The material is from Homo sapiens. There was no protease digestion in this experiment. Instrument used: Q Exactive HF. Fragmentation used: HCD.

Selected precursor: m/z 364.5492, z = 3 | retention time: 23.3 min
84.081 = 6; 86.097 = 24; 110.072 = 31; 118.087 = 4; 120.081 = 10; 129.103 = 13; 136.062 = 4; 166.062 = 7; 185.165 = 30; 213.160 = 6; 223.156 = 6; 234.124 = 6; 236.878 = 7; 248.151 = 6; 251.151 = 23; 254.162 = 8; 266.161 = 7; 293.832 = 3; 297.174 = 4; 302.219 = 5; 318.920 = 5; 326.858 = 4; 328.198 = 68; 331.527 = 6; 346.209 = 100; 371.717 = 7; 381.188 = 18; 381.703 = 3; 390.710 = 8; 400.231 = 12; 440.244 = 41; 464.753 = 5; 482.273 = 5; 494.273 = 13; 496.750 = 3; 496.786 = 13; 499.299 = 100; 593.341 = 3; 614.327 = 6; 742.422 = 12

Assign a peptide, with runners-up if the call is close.
  VLHKDPRQV | 0.99

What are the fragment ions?
118.087 y1; 499.299 y4; 614.327 y5; 742.422 y6; 371.717 y6++; 440.244 y7++; 293.832 y7+++; 496.786 y8++; 331.527 y8+++; 213.160 b2; 593.341 b5; 297.174 b5++; 482.273 y4-NH3; 185.165 a2; 223.156 int(LH-CO); 251.151 int(LH); 254.162 int(PR); 266.161 int(HK); 381.188 int(HKD); 494.273 int(LHKD); 84.081 imm K-NH3; 86.097 imm L/I; 110.072 imm H